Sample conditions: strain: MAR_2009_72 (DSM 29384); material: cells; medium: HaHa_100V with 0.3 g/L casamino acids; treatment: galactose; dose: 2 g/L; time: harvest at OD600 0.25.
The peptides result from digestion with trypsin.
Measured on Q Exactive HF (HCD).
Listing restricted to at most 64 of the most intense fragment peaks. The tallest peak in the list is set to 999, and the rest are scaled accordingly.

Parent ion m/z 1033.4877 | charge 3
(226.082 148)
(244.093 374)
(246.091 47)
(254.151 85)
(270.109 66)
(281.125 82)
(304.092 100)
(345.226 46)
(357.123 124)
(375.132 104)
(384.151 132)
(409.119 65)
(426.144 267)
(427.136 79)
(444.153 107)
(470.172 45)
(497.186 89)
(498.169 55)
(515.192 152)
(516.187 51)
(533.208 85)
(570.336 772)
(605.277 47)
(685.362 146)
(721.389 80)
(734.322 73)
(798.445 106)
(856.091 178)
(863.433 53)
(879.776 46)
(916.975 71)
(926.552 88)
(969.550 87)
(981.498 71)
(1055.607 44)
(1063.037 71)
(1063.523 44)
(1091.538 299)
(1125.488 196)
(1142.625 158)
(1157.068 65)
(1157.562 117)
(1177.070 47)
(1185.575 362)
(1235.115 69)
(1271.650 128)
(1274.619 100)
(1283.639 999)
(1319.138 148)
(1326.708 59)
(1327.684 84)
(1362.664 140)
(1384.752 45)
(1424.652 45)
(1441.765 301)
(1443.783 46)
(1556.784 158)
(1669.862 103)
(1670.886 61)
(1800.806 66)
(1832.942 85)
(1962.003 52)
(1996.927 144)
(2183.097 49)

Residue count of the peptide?
It has 29 residues.

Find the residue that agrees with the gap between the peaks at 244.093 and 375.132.
The peaks are 131.039 apart, matching methionine (M) with residue mass 131.040.

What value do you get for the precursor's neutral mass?
From (m/z − 1.00728) × 3 we get 3097.441 Da.

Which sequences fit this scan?
  ENMSAPVGMGYEYLDGLESEKIDGPAGLR - 0.99

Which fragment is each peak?
1283.64,y24²⁺
570.34,y6
244.09,b2
1185.58,y22²⁺
1441.77,y14
1091.54,y20²⁺
1142.63,y11
1556.78,y15
515.19,b5-H2O
226.08,b2-H2O
1319.14,y25²⁺
685.36,y7
1362.66,y26²⁺
1271.65,y12
357.12,b3-H2O
1157.56,y21²⁺ isotope
444.15,b4-H2O
798.45,y8
375.13,b3
1669.86,y16
1274.62,y24-H2O²⁺
926.55,y9
1832.94,y17
254.15,internal-PVG
533.21,b5
721.39,y14²⁺
916.98,y17²⁺
981.50,y18²⁺
1063.04,y19²⁺
1235.12,y23²⁺
270.11,internal-DGP
1157.07,y21²⁺
1962.00,y18
246.09,internal-NM
605.28,internal-PVGMGY
1177.07,y22-NH3²⁺
345.23,y3
1384.75,y13

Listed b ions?
b2, b3 and b5.

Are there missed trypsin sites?
Number missed: 1, directly after K21.